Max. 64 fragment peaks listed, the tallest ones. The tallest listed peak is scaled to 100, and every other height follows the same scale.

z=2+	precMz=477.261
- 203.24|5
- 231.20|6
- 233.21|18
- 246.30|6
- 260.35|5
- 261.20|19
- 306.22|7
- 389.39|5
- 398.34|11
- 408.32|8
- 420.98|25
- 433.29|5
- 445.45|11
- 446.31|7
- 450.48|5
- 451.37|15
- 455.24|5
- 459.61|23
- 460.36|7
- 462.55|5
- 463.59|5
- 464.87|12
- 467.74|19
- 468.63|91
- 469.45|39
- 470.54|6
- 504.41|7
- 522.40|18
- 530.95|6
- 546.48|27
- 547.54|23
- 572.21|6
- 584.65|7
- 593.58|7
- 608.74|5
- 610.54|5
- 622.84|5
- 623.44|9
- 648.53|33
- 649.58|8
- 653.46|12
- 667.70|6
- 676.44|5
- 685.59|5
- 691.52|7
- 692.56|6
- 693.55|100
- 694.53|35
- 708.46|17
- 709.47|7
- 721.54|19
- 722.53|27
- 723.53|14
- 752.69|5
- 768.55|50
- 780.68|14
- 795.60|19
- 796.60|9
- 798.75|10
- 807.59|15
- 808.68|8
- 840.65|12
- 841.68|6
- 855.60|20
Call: LFM[Oxidation]SQALK
Match probability: 99%
Molecular formula: C43H72N10O12S
Theoretical neutral mass: 952.5052 Da
Matched intensity: 34%
Bonds covered: 6 of 7
Ion assignments: 260.35 -> y2; 546.48 -> y5; 693.55 -> y6; 840.65 -> y7; 420.98 -> y7^2; 261.20 -> b2; 408.32 -> b3; 623.44 -> b5; 807.59 -> b7; 468.63 -> p-H2O^2; 808.68 -> b7 M+1; 841.68 -> y7 M+1

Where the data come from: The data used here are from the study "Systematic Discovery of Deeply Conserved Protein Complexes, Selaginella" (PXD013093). This one is from Selaginella moellendorffii. Sample conditions: run type: fraction series; material: green tissue; extract: native protein extract, size exclusion chromatography; fraction: SEC fraction 23. Protease used: trypsin. Instrument: Orbitrap Fusion Lumos. Low-resolution MS/MS; allow 0.5 m/z on fragment masses.